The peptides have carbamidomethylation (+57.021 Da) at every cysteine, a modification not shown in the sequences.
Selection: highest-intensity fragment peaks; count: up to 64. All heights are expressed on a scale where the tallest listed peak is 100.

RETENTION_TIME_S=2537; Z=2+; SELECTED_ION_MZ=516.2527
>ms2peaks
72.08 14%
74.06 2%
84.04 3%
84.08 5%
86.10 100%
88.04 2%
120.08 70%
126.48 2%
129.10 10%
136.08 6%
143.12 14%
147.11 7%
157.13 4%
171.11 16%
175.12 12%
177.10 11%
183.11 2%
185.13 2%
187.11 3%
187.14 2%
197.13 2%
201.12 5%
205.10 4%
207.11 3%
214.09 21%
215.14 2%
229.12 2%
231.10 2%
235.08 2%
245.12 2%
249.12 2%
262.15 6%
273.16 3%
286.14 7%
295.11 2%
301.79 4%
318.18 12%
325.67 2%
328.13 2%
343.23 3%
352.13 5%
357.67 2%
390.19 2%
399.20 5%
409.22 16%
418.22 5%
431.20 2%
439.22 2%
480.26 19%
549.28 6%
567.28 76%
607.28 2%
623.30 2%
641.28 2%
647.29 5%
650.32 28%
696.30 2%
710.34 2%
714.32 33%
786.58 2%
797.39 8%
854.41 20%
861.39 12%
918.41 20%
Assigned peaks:
| m/z | ion |
|---|---|
| 86.10 | immonium L/I |
| 120.08 | immonium F |
| 143.12 | a2+ |
| 171.11 | b2+ |
| 175.12 | y1+ |
| 177.10 | int. GF-CO |
| 205.10 | int. GF |
| 235.08 | int. M[Oxidation]S |
| 245.12 | y2-NH3+ |
| 262.15 | y2+ |
| 295.11 | int. FM[Oxidation] |
| 318.18 | b3+ |
| 325.67 | y6-CH4SO++ |
| 352.13 | int. GFM[Oxidation] |
| 357.67 | y6++ |
| 399.20 | y7-CH4SO++ |
| 409.22 | y3+ |
| 431.20 | y7++ |
| 480.26 | y4+ |
| 549.28 | y5-H2O+ |
| 567.28 | y5+ |
| 650.32 | y6-CH4SO+ |
| 696.30 | y6-H2O+ |
| 714.32 | y6+ |
| 797.39 | y7-CH4SO+ |
| 854.41 | y8-CH4SO+ |
| 861.39 | y7+ |
| 918.41 | y8+ |
Leading candidate: LGFM[Oxidation]SAFSR
Chance of being right: 99%
Precursor error: +0.2 ppm
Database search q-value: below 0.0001
Stretches of unproven order: none

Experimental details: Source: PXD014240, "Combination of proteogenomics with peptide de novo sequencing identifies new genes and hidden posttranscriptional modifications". The material is from Sordaria macrospora. Recorded for this sample: strain: R19027 (wild type); genotype: wild type; genome: PRJNA391581; material: mycelium; time: 7 days; medium: BMM liquid medium; method: trypsin digestion, pH 8. Proteins were proteolysed with trypsin.